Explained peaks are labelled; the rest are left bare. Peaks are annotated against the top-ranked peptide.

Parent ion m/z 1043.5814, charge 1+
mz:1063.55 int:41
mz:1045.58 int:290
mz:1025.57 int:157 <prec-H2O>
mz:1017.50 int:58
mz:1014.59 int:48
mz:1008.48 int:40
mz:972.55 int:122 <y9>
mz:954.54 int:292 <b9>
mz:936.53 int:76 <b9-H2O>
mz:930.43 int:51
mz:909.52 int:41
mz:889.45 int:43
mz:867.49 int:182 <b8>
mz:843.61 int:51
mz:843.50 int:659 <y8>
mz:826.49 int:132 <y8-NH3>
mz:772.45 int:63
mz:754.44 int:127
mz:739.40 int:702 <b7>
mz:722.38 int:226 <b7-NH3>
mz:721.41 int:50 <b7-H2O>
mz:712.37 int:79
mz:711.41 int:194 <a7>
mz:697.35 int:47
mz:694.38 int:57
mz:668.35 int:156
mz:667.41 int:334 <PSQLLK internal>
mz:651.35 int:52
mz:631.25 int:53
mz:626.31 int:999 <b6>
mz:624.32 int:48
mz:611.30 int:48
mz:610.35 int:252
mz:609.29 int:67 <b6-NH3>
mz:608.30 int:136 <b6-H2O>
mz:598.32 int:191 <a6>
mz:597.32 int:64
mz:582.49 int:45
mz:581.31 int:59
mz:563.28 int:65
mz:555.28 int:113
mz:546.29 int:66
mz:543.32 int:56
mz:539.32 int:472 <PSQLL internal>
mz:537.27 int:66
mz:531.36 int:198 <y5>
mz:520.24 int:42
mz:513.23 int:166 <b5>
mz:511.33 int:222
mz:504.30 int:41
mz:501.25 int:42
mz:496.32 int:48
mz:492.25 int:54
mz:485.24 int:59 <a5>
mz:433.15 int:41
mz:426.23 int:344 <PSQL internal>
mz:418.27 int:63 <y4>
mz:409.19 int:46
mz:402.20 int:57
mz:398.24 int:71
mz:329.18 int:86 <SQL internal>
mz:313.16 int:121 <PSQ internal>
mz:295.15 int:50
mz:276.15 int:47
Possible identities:
- AEPSQLLKSA	99%
Calculated monoisotopic mass: 1042.5659 Da | Error: +7.9 ppm | Matched intensity: 67% | Backbone bonds with an ion: 7 of 9 | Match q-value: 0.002 | Organism: Homo sapiens | Neutral mass: 1042.574 Da | Order not fixed by the main ion series: P3-Q5

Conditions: The origin of the sample is Homo sapiens. Recorded for this sample: material: pancreatic islets; clinical group: non-diabetic donor; treatment: none (untreated); extract: HLA class I-bound peptides (W6/32 immunoprecipitation). Which protease was used? None; the peptides were measured undigested. The instrument in this experiment was timsTOF SCP.